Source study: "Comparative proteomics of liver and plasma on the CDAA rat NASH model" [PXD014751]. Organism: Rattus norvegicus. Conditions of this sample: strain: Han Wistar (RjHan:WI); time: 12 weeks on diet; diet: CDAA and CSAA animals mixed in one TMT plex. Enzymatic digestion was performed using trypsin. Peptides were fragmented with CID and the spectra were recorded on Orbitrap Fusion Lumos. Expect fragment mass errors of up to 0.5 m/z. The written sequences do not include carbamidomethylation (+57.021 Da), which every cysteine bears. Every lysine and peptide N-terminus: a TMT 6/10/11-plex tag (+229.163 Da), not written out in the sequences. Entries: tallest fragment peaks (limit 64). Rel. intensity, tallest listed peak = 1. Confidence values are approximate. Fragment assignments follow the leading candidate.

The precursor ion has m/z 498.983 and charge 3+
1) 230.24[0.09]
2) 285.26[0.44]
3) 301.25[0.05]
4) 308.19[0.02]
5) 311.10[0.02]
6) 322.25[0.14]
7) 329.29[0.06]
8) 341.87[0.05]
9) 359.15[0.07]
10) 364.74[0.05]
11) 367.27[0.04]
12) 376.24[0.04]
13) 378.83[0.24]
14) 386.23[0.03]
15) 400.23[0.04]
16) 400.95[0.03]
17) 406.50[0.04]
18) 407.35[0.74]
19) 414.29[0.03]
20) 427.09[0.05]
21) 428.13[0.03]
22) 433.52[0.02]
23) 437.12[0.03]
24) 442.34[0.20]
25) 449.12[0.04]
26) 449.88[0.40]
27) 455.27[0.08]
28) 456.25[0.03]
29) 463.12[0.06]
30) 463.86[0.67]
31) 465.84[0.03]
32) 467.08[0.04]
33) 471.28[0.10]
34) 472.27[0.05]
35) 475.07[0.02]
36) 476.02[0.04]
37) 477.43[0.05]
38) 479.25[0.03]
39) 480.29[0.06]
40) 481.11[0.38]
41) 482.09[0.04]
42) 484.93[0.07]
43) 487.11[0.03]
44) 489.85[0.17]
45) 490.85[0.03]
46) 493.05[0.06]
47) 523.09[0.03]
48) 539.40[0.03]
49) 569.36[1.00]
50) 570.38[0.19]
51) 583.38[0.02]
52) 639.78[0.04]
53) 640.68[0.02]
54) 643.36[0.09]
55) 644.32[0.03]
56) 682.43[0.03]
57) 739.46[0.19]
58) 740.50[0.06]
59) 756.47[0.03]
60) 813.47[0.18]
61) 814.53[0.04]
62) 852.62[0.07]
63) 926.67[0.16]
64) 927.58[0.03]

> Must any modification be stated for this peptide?
None to report.

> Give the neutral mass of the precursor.
Evaluating 3 × (m/z − 1.00728) gives 1493.927 Da.

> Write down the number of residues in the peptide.
Residue count: 11.

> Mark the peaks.
- y3 +ALR, 359.15
- y5 +PI, 569.36
- y5^2+, 285.26
- y6 +L, 682.43
- y7 +G, 739.46
- y8 +L, 852.62
- b1 +H, 367.27
- b2 +I, 480.29
- b3 +Y, 643.36
- b3^2+, 322.25
- b4 +L, 756.47
- b4^2+, 378.83
- b5 +G, 813.47
- b5^2+, 407.35
- b6 +L, 926.67
- b6^2+, 463.86
- y5 isotope, 570.38
- b3 isotope, 644.32
- y7 isotope, 740.50
- b5 isotope, 814.53
- b6 isotope, 927.58

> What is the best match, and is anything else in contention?
HIYLGLPIALR
Certainty: firm

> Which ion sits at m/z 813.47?
That peak, m/z 813.47, is b5: the first 5 residues (HIYLG), charge 1+.

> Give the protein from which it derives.
Solute carrier organic anion transporter family member 1A1 (Slco1a1, P46720), residues 599 to 609.

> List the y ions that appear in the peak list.
y3, y5, y6, y7 and y8.